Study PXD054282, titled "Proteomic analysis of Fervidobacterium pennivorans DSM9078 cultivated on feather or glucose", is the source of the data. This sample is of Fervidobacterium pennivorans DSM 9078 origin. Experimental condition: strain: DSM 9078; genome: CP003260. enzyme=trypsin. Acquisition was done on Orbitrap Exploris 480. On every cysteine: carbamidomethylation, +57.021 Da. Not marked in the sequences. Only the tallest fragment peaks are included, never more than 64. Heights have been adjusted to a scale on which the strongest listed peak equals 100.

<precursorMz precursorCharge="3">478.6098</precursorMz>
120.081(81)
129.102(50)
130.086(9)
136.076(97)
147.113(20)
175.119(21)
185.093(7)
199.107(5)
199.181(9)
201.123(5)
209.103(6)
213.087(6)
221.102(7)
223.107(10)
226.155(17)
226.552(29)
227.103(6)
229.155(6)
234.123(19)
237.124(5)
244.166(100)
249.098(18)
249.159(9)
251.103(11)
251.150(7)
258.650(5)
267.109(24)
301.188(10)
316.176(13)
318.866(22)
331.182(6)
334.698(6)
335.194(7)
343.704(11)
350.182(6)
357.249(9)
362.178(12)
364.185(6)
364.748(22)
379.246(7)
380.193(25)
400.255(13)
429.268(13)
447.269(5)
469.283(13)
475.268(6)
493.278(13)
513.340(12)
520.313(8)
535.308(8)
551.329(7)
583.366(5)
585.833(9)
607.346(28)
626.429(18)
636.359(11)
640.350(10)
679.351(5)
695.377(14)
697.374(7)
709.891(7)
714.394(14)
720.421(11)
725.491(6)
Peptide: KLHATYLSYLPK
Probability: 99%
Mods: none | Explained intensity: 38% | Backbone bonds with an ion: 8 of 11 | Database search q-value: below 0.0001 | Measured neutral mass: 1432.808 Da | Order taken from the database: K1-H3, A4-T5
Interpreted peaks:
129.102	y1-H2O
130.086	y1-NH3
136.076	imm(Y)
147.113	y1
226.155	y2-H2O
244.166	y2
357.249	y3
364.185	int YLS
379.246	b3
520.313	y4
551.329	b5
607.346	y5
697.374	b6-NH3
714.394	b6
Probable co-eluting peptide: ETVIIVGPK, charge 2, m/z 478.29; its peaks: y3 301.188, y4 400.255, y5 513.340, y6 626.429, y7 725.491